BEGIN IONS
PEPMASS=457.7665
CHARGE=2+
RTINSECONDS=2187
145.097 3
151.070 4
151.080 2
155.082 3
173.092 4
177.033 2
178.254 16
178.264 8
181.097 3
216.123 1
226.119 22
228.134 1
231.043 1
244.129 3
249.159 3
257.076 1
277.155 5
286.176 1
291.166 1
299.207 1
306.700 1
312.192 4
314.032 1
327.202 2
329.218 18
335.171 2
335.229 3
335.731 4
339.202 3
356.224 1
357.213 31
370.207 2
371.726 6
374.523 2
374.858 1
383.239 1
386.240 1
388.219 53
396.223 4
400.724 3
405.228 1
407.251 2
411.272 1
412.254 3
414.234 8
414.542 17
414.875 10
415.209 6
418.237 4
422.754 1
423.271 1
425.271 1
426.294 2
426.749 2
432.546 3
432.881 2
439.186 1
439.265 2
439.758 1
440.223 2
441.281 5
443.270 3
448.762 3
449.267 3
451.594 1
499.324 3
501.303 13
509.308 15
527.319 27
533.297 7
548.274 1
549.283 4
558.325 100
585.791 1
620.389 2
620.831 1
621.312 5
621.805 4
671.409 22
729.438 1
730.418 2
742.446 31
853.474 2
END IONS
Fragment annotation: a2 = 145.10, b2-H2O = 155.08, b2 = 173.09, b3-H2O = 226.12, b3 = 244.13, int. TAL = 286.18, y3 = 291.17, y7-H2O²⁺ = 327.20, a4 = 329.22, b4-H2O = 339.20, b4 = 357.21, y4-H2O = 370.21, y8²⁺ = 371.73, a5 = 386.24, y4 = 388.22, b5-H2O = 396.22, b5 = 414.23, p-H2O²⁺ = 448.76, p-H2O²⁺ M+1 = 449.27, a6 = 499.32, y5 = 501.30, b6-H2O = 509.31, b6 = 527.32, y6 = 558.33, y7 = 671.41, y8 = 742.45
Possible identities:
1) ATALGIPSGK (0.90)
Modifications: none; Elemental formula: C40H71N11O13; Calculated mass: 913.5233 Da; Intensity explained: 68%; Backbone bonds with an ion: 6 of 9; Taxon: Homo sapiens; Observed mass: 913.518 Da; Order not fixed by the main ion series: A1-T2, S8-K10

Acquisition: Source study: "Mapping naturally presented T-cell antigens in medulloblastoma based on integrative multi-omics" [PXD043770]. Derived from Homo sapiens. Experimental condition: material: brain tumor tissue; clinical group: medulloblastoma; extract: HLA class I immunoprecipitation (W6/32). These peptides were analyzed without prior protease digestion. Instrument and fragmentation method: Orbitrap Fusion Lumos, CID.